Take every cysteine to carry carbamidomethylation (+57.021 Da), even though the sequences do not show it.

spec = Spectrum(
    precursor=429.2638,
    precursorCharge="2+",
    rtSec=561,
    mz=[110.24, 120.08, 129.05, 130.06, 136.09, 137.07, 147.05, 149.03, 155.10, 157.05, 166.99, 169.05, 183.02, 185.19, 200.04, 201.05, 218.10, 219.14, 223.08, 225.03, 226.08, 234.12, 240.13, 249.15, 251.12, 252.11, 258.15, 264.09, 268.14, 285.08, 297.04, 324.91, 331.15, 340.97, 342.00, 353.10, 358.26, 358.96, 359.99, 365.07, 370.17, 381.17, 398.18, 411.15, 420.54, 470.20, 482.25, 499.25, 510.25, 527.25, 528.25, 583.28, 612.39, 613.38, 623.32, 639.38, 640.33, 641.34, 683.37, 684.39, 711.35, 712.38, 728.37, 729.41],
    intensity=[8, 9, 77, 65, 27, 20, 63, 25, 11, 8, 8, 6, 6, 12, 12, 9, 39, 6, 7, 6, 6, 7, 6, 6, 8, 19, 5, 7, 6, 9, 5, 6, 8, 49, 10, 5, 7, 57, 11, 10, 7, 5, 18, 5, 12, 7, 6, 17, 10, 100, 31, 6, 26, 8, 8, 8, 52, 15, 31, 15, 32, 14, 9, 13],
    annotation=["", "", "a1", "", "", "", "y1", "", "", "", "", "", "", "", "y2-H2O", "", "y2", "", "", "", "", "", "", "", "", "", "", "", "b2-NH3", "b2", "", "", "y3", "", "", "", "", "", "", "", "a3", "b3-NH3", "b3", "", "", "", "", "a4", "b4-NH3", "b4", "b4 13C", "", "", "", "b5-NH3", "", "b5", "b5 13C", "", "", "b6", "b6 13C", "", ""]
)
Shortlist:
1) RQIEIAK (confidence 0.99)
Modifications: none | Chemical formula: C37H68N12O11 | Theoretical neutral mass: 856.5131 Da | Precursor mass error: -0.0 ppm | Matched intensity: 46% | Cleavages seen: 5 of 6 | Neutral mass: 856.513 Da | Residues whose order the peaks leave open: R1-Q2

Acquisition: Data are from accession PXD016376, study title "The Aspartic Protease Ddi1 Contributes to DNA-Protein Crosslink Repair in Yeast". Derived from Saccharomyces cerevisiae. The proteins underwent trypsin digestion. Acquisition: HCD on Orbitrap Fusion. Fragment m/z values are accurate only to about 0.5.